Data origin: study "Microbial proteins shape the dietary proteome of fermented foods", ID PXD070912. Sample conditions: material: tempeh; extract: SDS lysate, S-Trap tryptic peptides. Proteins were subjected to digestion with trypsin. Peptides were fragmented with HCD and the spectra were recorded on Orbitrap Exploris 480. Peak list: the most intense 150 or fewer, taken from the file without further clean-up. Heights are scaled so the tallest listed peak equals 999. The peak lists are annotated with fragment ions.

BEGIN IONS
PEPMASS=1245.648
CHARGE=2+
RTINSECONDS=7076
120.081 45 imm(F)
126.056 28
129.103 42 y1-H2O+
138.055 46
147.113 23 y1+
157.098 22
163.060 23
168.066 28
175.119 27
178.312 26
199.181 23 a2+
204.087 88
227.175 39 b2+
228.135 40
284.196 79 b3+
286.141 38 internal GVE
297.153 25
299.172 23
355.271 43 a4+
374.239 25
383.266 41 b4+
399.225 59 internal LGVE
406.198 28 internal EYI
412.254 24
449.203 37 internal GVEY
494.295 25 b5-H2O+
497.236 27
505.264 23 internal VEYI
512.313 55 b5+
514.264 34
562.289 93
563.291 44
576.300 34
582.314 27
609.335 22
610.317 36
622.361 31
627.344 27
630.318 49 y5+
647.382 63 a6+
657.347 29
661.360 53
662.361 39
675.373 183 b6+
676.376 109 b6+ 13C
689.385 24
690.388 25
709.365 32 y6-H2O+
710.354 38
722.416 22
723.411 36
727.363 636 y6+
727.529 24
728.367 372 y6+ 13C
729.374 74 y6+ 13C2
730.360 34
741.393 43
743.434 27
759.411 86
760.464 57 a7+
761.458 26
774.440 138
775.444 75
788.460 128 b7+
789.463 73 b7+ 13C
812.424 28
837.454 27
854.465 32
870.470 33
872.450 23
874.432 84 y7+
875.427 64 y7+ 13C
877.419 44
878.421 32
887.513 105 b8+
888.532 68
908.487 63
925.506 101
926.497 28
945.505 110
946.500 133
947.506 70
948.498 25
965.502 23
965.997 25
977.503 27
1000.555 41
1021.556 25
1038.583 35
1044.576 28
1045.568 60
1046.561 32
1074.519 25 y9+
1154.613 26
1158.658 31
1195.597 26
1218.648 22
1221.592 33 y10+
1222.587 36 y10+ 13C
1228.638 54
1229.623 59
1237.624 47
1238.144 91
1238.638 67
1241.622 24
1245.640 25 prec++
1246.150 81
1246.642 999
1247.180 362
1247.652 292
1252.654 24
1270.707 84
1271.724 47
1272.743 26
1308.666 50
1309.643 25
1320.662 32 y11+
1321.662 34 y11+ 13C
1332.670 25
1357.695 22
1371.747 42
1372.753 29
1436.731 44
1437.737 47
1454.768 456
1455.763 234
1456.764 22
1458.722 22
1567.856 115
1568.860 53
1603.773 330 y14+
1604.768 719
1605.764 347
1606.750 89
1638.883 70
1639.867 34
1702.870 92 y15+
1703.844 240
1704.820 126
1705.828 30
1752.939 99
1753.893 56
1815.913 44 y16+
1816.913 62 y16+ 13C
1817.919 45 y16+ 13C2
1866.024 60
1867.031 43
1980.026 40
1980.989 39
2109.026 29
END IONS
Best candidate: LLGVEYIVPADVFEAFPPEEQK (prob. 0.99)
Molecular formula: C118H176N24O35 | Calculated mass: 2489.2730 Da | Share of listed intensity explained: 29% | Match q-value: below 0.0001 | Neutral mass: 2489.281 Da